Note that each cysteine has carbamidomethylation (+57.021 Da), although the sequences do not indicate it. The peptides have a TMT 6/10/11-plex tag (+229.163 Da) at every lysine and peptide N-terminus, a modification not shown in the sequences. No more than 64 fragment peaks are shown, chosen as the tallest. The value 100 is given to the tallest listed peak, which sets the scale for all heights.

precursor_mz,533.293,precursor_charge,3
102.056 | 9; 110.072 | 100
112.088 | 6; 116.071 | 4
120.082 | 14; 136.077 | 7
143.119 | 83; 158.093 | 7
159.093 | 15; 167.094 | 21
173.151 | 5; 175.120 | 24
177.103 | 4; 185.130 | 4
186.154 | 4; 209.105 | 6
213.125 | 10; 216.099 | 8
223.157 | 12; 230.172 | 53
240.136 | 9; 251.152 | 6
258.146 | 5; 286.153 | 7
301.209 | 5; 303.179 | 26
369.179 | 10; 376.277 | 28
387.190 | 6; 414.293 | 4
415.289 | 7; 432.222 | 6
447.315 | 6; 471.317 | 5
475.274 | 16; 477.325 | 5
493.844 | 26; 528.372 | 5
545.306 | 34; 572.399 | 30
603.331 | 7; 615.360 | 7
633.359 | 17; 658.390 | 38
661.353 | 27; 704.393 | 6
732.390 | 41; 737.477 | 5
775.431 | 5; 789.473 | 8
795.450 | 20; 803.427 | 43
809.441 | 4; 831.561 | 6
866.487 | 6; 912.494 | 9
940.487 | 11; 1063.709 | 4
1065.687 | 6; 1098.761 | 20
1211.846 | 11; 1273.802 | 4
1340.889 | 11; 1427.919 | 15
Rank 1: TSGWAAHIIEQR (0.99)
Monoisotopic mass: 1596.8575 Da; Share of listed intensity explained: 56%; Order taken from the database: T1-G3
Ions assigned: imm(E) at 102.06; imm(H) at 110.07; imm(R-NH3) at 112.09; y1-NH3 at 158.09; imm(W) at 159.09; y1 at 175.12; int. AH at 209.11; int. HI-CO at 223.16; whole tag at 230.17; int. HI at 251.15; y2-NH3 at 286.15; y2 at 303.18; y3 at 432.22; b3 at 475.27; y4 at 545.31; a4 at 633.36; y5 at 658.39; b4 at 661.35; a5 at 704.39; b5 at 732.39; a6 at 775.43; y6 at 795.45; b6 at 803.43; y7 at 866.49; a7 at 912.49; b7 at 940.49

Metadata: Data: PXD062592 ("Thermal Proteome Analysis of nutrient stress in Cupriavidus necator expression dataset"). The sample material stems from Cupriavidus necator H16. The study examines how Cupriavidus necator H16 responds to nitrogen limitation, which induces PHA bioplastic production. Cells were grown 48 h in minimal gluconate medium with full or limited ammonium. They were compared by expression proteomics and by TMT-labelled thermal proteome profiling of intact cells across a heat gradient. Recorded for this sample: strain: H16; material: cells. Protease: trypsin. The experiment used Q Exactive as its mass spectrometer. Charge deconvolution was applied to those fragments whose charge was readable.